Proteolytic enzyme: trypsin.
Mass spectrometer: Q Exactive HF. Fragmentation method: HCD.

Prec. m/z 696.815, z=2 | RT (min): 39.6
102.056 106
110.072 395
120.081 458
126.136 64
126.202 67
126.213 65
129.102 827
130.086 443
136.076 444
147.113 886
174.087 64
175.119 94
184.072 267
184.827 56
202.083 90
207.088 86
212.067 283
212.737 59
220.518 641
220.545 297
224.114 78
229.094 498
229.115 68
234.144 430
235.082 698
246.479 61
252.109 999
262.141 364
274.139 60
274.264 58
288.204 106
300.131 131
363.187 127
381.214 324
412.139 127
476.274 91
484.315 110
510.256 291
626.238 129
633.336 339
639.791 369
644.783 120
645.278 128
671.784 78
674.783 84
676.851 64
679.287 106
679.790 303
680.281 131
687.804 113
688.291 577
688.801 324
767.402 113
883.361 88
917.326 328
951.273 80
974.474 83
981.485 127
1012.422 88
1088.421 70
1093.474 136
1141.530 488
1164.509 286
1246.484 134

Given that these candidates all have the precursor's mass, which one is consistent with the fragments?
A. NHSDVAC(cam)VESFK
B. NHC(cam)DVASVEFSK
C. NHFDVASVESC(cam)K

B, which is NHC(cam)DVASVEFSK. A count of matched b and y ions gives 8 for A, 13 for B and 4 for C.

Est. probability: 0.99
Ion assignments:
- 102.056: imm. E
- 110.072: imm. H
- 120.081: imm. F
- 129.102: y1-H2O
- 130.086: y1-NH3
- 147.113: y1
- 224.114: a2
- 234.144: y2
- 235.082: b2-NH3
- 252.109: b2
- 381.214: y3
- 412.139: b3
- 510.256: y4
- 626.238: b5
- 639.791: y11++
- 687.804: parent-H2O++
- 688.291: parent-NH3++
- 767.402: y7
- 883.361: b8
- 981.485: y9
- 1012.422: b9
- 1141.530: y10